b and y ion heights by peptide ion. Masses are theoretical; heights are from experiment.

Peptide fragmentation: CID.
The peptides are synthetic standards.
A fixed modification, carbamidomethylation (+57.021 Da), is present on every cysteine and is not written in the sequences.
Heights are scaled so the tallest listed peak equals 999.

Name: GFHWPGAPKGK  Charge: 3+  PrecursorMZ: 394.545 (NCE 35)
147.113   13 <y1>
166.618   1 <y3++>
171.582   6 <b3++>
204.134   52 <y2>
205.097   88 <b2>
215.145   376 <y4++>
250.663   38 <y5++>
279.174   11 <y6++>
313.148   72 <b5++>
327.700   228 <y7++>
332.229   45 <y3>
342.156   353 <b3>
377.177   563 <b7++>
420.740   349 <y8++>
425.703   52 <b8++>
429.282   999 <y4>
489.269   505 <y9++>
489.751   442 <b9++>
500.319   123 <y5>
518.262   33 <b10++>
528.235   140 <b4>
557.341   125 <y6>
562.804   6 <y10++>
625.288   23 <b5>
654.393   227 <y7>
682.310   86 <b6>
753.347   143 <b7>
840.473   18 <y8>

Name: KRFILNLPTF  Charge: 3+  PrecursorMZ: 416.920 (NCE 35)
166.086   102 <y1>
216.640   1 <b3++>
267.134   6 <y2>
273.182   3 <b4++>
285.203   1 <b2>
329.724   5 <b5++>
364.187   8 <y3>
386.745   4 <b6++>
432.272   1 <b3>
443.287   58 <b7++>
477.271   2 <y4>
491.813   26 <b8++>
542.337   999 <b9++>
545.356   1 <b4>
560.829   1 <y9++>
591.314   1 <y5>
658.440   1 <b5>
704.398   1 <y6>
772.483   1 <b6>
885.567   1 <b7>

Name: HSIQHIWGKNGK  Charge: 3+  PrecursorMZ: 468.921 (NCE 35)
147.113   16 <y1>
204.134   11 <y2>
223.640   18 <y4++>
225.098   82 <b2>
233.624   10 <b4++>
252.150   25 <y5++>
302.154   586 <b5++>
318.177   26 <y3>
338.182   29 <b3>
345.190   273 <y6++>
358.696   537 <b6++>
401.732   347 <y7++>
446.272   53 <y4>
451.735   272 <b7++>
466.241   1 <b4>
480.246   12 <b8++>
503.294   270 <y5>
534.291   34 <y9++>
544.293   39 <b9++>
590.833   136 <y10++>
601.315   71 <b10++>
603.300   808 <b5>
629.826   136 <b11++>
634.349   528 <y11++>
689.373   999 <y6>
716.384   76 <b6>
802.457   85 <y7>
902.463   9 <b7>
939.516   12 <y8>
959.485   5 <b8>

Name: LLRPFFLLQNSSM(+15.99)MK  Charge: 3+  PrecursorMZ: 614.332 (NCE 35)
192.142   1 <b3++>
213.098   5 <y3++>
227.175   19 <b2>
278.153   29 <y2>
300.130   8 <y5++>
314.202   4 <b5++>
357.151   37 <y6++>
383.277   67 <b3>
387.737   31 <b6++>
421.181   171 <y7++>
425.189   71 <y3>
444.279   500 <b7++>
477.723   238 <y8++>
480.329   9 <b4>
500.821   999 <b8++>
512.221   233 <y4>
534.265   48 <y9++>
564.850   642 <b9++>
599.253   351 <y5>
621.872   100 <b10++>
627.398   43 <b5>
665.388   371 <b11++>
681.333   4 <y11++>
708.904   95 <b12++>
713.296   673 <y6>
729.860   28 <y12++>
774.466   222 <b6>
782.421   109 <b13++>
807.910   65 <y13++>
841.354   545 <y7>
847.941   311 <b14++>
864.452   9 <y14++>
887.550   436 <b7>
954.438   88 <y8>
1000.634   205 <b8>
1067.522   5 <y9>
1128.693   29 <b9>
1214.591   1 <y10>
1242.736   1 <b10>
1416.800   1 <b12>
1458.712   1 <y12>

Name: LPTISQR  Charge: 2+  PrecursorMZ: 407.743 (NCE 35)
175.119   7 <y1>
211.144   107 <b2>
252.150   2 <y4++>
302.674   44 <y5++>
303.178   44 <y2>
312.192   41 <b3>
351.201   999 <y6++>
390.210   177 <y3>
425.276   17 <b4>
503.294   92 <y4>
512.308   5 <b5>
604.341   317 <y5>
640.366   4 <b6>
701.394   83 <y6>

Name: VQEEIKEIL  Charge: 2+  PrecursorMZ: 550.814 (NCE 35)
228.134   326 <b2>
245.186   226 <y2>
308.207   1 <y5++>
357.177   433 <b3>
364.203   9 <b6++>
374.229   41 <y3>
428.724   172 <b7++>
437.250   564 <y7++>
485.266   599 <b8++>
501.279   131 <y8++>
502.324   284 <y4>
599.304   184 <b5>
615.408   130 <y5>
727.398   46 <b6>
744.450   173 <y6>
856.441   452 <b7>
873.493   999 <y7>
969.525   303 <b8>
1001.551   5 <y8>

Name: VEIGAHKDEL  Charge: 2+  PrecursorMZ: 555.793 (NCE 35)
229.118   86 <b2>
261.145   99 <y2>
304.164   11 <b6++>
321.166   14 <y5++>
342.202   44 <b3>
368.211   67 <b7++>
376.171   25 <y3>
385.196   467 <y7++>
399.224   53 <b4>
470.261   59 <b5>
490.246   999 <b9++>
504.266   36 <y4>
506.259   67 <y9++>
607.320   16 <b6>
641.325   12 <y5>
712.362   8 <y6>
735.415   61 <b7>
769.384   24 <y7>
850.442   99 <b8>
882.468   9 <y8>
979.484   165 <b9>
1011.511   1 <y9>

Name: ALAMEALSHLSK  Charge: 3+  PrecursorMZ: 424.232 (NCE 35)
147.113   2 <y1>
185.128   80 <b2>
234.145   2 <y2>
256.166   11 <b3>
286.164   1 <y5++>
342.706   4 <y6++>
347.229   3 <y3>
378.224   11 <y7++>
442.745   15 <y8++>
462.734   3 <b9++>
484.288   5 <y4>
508.266   88 <y9++>
516.249   4 <b5>
519.276   7 <b10++>
543.784   999 <y10++>
562.792   1 <b11++>
571.320   6 <y5>
587.286   7 <b6>
600.326   19 <y11++>
684.404   2 <y6>
700.370   3 <b7>
755.441   2 <y7>
787.402   1 <b8>
884.484   2 <y8>
924.461   1 <b9>
1037.545   1 <b10>